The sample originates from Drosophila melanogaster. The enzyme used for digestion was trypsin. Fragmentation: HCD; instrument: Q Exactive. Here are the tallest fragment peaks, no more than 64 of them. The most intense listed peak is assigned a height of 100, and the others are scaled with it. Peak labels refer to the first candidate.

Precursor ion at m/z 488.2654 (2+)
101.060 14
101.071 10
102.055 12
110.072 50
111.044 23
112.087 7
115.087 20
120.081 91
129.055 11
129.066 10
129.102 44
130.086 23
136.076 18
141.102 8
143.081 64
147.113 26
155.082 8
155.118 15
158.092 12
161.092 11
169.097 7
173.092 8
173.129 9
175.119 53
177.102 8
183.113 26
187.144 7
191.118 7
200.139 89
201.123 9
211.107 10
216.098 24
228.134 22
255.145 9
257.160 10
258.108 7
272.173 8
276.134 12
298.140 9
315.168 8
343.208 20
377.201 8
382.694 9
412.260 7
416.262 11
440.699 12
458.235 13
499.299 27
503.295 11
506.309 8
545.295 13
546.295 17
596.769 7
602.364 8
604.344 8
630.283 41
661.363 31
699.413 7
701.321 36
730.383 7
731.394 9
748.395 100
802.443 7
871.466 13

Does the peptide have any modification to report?
Nope.

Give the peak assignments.
y1 +R (175.119) | y4 +GLA (416.262) | y5 +S (503.295) | y6 +T (604.344) | y7 +G (661.363) | y8 +S (748.395) | b2 +NL (228.134) | b3 +S (315.168) | y1-17 (158.092) | b2-17 (211.107) | b3-17 (298.140) | a2 (200.139) | Imm-R-17 (112.087)

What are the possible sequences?
NLSGTSGLAR
Match probability: 0.99
Could also be: n/a

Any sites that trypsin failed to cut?
None present.

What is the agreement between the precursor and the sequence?
The theoretical m/z is 488.2645, which gives an error of +1.8 ppm.

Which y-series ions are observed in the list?
y1, y4, y5, y6, y7 and y8.

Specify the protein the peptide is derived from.
RING-type E3 ubiquitin transferase (CG11414, Q8IGT4), residues 383 to 392; the same sequence is also encoded elsewhere (other genes: 1).